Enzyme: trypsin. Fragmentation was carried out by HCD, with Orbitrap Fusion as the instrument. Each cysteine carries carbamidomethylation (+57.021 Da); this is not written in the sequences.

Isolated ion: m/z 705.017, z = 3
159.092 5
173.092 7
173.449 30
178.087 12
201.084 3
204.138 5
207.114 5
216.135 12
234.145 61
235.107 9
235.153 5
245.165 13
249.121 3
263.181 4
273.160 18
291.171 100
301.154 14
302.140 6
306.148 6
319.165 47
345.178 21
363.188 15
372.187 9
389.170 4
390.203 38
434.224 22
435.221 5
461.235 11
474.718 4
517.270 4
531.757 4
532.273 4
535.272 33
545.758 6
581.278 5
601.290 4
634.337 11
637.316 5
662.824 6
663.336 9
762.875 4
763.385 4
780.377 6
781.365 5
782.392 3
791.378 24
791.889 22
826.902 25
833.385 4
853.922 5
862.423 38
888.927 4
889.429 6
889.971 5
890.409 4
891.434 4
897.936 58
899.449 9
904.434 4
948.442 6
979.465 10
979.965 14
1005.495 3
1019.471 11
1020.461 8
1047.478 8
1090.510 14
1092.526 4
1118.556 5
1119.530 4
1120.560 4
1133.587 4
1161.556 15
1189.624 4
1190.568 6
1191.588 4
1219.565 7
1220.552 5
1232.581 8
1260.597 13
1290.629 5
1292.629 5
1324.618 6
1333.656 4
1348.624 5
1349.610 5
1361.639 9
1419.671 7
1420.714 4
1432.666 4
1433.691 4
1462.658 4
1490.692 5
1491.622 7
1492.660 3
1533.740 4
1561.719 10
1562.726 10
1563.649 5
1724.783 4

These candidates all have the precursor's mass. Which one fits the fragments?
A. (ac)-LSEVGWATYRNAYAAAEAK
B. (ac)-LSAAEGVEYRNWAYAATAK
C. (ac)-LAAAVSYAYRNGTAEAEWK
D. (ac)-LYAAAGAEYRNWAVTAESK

D fits best. Per candidate, the matched b and y ions number 2 for A, 7 for B, 6 for C and 17 for D.

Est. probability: 0.85
Fragment ions: 159.09 imm W, 173.09 y3-H2O 2+, 201.08 internal AE, 207.11 internal YA-CO, 216.14 y2-H2O, 234.15 y2, 235.11 internal YA, 291.17 a2, 301.15 b2-H2O, 319.17 b2, 345.18 y3-H2O, 363.19 y3, 372.19 b3-H2O, 390.20 b3, 434.22 y4, 461.24 b4, 517.27 y5-H2O, 532.27 b5, 535.27 y5, 634.34 y6, 662.82 y11 2+, 762.88 y13 2+, 781.37 b14-NH3 2+, 782.39 y14-H2O 2+, 791.38 y14 2+, 826.90 y15 2+, 853.92 y16-NH3 2+, 862.42 y16 2+, 888.93 y17-H2O 2+, 889.43 y17-NH3 2+, 897.94 y17 2+, 979.47 y18 2+, 979.97 y18 2+ 13C, 1005.50 y9, 1462.66 b13-NH3, 1561.72 b14-NH3, 1562.73 b14-NH3 13C